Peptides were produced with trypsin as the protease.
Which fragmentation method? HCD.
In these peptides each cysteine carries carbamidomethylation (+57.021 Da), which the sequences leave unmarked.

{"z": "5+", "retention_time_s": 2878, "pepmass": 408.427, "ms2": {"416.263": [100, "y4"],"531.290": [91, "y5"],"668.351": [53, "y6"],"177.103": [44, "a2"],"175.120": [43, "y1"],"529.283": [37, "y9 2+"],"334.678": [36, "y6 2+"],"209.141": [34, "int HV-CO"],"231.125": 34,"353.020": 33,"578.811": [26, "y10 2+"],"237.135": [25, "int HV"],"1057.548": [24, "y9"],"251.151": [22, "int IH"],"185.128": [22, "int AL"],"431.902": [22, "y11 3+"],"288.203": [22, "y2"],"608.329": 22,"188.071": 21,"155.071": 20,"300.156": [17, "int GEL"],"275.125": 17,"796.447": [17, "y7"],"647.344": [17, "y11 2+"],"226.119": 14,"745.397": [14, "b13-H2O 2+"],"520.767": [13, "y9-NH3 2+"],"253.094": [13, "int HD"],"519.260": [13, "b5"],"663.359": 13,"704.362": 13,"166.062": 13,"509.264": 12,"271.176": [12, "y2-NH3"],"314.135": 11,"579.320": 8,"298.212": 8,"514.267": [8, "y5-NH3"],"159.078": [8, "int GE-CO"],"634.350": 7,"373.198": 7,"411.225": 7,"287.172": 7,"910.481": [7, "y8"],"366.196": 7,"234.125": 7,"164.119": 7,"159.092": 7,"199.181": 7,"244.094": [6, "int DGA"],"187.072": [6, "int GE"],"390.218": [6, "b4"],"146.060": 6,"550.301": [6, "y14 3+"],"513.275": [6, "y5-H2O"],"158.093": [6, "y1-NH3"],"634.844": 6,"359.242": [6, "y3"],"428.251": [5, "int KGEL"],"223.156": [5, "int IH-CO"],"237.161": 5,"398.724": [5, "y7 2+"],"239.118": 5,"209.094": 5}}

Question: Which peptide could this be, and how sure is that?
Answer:
* GFKGELIHVFNKHDGALR: very high

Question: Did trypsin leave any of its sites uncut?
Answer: 2, namely after K3 and K12.

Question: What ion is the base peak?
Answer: The peak at m/z 416.263 is y4: the last 4 residues (GALR), charge 1+.

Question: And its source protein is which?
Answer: Cytosolic 5'-nucleotidase 3A (NT5C3A, Q9H0P0), residues 241 to 258.

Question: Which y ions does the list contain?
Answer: y1, y2, y3, y4, y5, y6, y7, y8, y9, y10, y11 and y14.